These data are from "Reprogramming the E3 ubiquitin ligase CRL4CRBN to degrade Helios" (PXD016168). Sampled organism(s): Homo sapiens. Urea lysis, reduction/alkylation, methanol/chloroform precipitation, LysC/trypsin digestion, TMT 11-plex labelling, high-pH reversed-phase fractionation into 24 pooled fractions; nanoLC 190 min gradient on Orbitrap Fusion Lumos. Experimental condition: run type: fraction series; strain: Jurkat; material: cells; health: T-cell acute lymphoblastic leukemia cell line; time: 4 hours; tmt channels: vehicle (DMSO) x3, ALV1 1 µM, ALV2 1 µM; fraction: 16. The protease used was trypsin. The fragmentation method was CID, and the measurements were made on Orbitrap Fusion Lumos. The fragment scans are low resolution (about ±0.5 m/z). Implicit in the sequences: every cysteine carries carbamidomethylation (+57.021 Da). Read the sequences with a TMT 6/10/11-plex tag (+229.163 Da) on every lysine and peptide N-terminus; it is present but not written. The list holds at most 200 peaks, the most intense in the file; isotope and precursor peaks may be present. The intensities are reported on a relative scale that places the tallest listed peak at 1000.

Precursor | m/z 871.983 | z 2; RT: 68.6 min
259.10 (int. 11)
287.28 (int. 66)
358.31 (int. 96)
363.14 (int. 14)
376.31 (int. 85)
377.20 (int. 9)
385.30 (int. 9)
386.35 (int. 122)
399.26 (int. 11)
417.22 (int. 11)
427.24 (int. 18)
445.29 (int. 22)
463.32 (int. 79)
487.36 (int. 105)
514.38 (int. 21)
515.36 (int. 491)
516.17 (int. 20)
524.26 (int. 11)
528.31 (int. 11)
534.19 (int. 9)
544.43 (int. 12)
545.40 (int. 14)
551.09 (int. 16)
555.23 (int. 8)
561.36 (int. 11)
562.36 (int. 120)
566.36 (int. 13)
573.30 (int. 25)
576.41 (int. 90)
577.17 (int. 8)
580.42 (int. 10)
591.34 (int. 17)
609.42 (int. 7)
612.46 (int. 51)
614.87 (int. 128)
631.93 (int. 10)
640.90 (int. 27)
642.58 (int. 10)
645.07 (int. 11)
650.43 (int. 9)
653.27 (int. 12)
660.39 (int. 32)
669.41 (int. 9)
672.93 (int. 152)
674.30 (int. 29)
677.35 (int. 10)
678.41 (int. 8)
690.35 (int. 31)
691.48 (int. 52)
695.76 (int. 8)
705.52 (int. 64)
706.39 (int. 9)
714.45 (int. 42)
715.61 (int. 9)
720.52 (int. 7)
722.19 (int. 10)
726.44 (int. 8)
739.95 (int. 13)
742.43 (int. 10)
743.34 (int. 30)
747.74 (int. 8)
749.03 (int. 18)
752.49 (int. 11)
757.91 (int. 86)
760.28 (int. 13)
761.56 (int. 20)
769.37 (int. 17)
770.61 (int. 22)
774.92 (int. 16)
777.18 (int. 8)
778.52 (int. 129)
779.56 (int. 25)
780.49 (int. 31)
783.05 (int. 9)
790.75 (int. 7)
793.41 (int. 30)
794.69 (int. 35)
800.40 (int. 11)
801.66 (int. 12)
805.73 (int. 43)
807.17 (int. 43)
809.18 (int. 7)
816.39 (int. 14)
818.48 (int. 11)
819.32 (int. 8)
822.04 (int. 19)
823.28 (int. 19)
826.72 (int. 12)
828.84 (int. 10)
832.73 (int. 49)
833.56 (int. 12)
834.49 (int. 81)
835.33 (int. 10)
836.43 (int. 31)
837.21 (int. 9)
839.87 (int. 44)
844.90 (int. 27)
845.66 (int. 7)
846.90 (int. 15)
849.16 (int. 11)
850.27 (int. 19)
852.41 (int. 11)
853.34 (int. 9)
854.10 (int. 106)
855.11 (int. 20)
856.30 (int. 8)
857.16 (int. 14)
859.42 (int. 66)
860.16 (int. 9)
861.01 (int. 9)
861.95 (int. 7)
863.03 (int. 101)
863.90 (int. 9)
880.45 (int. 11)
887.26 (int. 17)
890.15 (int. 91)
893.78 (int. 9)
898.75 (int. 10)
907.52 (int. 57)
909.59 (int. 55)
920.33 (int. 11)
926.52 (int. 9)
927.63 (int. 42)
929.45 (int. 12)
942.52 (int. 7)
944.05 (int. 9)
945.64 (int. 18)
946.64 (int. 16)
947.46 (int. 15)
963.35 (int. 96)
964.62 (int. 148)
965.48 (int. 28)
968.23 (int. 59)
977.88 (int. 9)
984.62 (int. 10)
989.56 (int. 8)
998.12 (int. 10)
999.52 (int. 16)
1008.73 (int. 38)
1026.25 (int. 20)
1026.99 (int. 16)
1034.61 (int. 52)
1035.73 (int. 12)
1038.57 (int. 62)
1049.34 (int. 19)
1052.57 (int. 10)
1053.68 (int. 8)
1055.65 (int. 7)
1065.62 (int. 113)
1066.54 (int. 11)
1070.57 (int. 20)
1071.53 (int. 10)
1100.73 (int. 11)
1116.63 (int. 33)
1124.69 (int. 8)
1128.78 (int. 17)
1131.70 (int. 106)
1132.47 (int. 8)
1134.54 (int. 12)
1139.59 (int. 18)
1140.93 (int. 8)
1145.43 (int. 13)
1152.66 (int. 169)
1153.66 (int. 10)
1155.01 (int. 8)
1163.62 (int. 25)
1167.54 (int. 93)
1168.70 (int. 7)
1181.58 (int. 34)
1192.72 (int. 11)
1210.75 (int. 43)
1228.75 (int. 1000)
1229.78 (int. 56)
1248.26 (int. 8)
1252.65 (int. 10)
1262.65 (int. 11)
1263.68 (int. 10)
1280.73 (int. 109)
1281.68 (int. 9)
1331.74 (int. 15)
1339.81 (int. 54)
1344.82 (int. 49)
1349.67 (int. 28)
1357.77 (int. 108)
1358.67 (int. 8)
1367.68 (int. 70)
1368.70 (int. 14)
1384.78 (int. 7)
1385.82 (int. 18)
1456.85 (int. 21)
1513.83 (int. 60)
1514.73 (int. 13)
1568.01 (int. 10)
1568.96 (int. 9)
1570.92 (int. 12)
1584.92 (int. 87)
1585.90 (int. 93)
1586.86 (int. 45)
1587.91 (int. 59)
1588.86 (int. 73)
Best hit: GVEPPAEEELSK
Chance of being right: 99%
PTMs: only the fixed ones
Chemical formula: C71[13C]8H129N15[15N]2O26
Calculated mass: 1741.9504 Da
Explained intensity: 47%
Bond coverage: 11 of 11
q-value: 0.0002
Taxon: Homo sapiens
Measured neutral mass: 1741.951 Da
Peak annotations:
y9: 1228.75
b3: 515.36
y9(2+): 614.87
b2: 386.35
b10: 1280.73
y10: 1357.77
y8: 1131.70
a3: 487.36
parent-H2O(2+): 863.03
a2 or y1-H2O: 358.31
b9: 1167.54
y3: 576.41
y1: 376.31
y5: 834.49
y2: 463.32
b11: 1367.68
b1: 287.28
y4: 705.52
b8: 1038.57
y9 13C: 1229.78
b7: 909.59
y7: 1034.61
b5-H2O: 691.48
b4: 612.46
y9-H2O: 1210.75
b6: 780.49
b11-H2O: 1349.67
y2-H2O: 445.29
y11: 1456.85
b3 13C: 516.17
b11 13C: 1368.70
y7 13C: 1035.73
y5 13C: 835.33
y1 13C: 377.20
y4 13C: 706.39
b10 13C: 1281.68
y10 13C: 1358.67
b9 13C: 1168.70